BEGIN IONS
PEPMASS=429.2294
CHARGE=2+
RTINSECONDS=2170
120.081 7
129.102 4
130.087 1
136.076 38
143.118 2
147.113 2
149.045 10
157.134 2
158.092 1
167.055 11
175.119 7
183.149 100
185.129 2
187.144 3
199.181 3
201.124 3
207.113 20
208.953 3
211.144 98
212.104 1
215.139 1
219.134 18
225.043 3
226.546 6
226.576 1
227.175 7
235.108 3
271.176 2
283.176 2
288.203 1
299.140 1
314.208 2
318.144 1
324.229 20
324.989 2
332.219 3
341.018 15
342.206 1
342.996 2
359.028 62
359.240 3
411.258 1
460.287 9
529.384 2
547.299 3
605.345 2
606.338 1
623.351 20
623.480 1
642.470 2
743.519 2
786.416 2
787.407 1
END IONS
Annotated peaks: y1 175.119; y2 288.203; y3 359.240; y4 460.287; y5 623.351; y6 786.416; b2 235.108; y1-NH3 158.092; y2-NH3 271.176; y5-H2O 605.345; a2 207.113; immonium Y 136.076
Top candidate: AYYTALR - 95%
Modifications: none
Calculated monoisotopic mass: 856.4443 Da
Mass error: -0.1 ppm
Bond coverage: 6 of 6
From protein: Peptidase S8 (CBS1_04240, A0ABX5QRB4)
Location: 543-549

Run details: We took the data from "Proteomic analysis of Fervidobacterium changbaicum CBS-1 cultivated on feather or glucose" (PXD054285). Organism of origin: Fervidobacterium changbaicum. Proteins were digested with trypsin. What were the spectra measured on? Orbitrap Exploris 480.